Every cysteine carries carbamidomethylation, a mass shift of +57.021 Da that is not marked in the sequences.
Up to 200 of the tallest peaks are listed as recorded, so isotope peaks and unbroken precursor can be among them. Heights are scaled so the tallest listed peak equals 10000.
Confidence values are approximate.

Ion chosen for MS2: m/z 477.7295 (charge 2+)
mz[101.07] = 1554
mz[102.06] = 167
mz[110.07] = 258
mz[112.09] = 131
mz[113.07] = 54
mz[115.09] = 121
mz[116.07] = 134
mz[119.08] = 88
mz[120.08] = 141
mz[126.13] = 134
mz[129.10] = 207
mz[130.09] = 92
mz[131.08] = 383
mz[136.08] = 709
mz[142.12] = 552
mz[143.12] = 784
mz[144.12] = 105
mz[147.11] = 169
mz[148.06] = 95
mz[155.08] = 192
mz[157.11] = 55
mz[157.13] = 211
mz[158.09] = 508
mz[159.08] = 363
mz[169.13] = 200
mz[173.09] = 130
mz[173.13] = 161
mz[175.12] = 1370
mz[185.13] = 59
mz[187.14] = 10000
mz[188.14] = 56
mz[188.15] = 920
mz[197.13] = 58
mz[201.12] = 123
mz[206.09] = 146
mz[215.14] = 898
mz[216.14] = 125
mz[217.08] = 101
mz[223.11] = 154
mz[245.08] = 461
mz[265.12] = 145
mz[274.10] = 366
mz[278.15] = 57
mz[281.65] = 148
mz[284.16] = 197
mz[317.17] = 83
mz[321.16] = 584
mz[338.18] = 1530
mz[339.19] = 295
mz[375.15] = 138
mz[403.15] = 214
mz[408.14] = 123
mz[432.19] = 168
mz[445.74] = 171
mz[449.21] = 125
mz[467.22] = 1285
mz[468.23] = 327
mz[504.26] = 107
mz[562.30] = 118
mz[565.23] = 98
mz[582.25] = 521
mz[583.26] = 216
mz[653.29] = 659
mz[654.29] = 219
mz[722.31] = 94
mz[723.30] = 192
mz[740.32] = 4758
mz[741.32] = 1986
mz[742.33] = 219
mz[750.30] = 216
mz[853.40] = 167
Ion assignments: y1+ +R (175.12); y2+ +Y (338.18); y3+ +E (467.22); y4+ +D (582.25); y5+ +A (653.29); y6+ +S (740.32); y7+ +L (853.40); b2+ +TL (215.14); y1-H2O+ (157.11); y1-NH3+ (158.09); y2-NH3+ (321.16); y3-H2O+ (449.21); y4-NH3+ (565.23); y6-H2O+ (722.31); y6-NH3+ (723.30); b2-H2O+ (197.13); b3-H2O+ (284.16); a2+ (187.14); int. SA-CO (131.08); int. SA (159.08); int. LS-CO (173.13); int. LS (201.12); int. DE-CO (217.08); int. DE (245.08); int. SAD (274.10); int. SADE (403.15); int. DEY (408.14); Imm-E (102.06); Imm-R-NH3 (112.09); Imm-Y (136.08); a2+ iso1 (188.15); b2+ iso1 (216.14); y2+ iso1 (339.19); y3+ iso1 (468.23); y4+ iso1 (583.26); y5+ iso1 (654.29); y6+ iso1 (741.32); y6+ iso2 (742.33)
Ranking: {"TLSADEYR": 0.99}
Modified residues: none
Elemental formula: C40H63N11O16
Precursor error: -1.0 ppm
Bond coverage: 7 of 7
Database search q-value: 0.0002

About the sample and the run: The sample under study is from Synechococcus elongatus PCC 7942 = FACHB-805. Isolated thylakoid membranes digested in-solution with trypsin (Rapigest, ammonium bicarbonate), C18 StageTip desalting; nanoLC-MS/MS on a Q Exactive in data-dependent top-10 mode; label-free quantification in Progenesis QI. Sample conditions: strain: PCC 7942; material: isolated thylakoid membranes; genotype: wild type; medium: BG11; treatment: growth light (40 µmol photons m-2 s-1); time: 14 days. Digestion was done with trypsin. For these measurements the instrument was Q Exactive.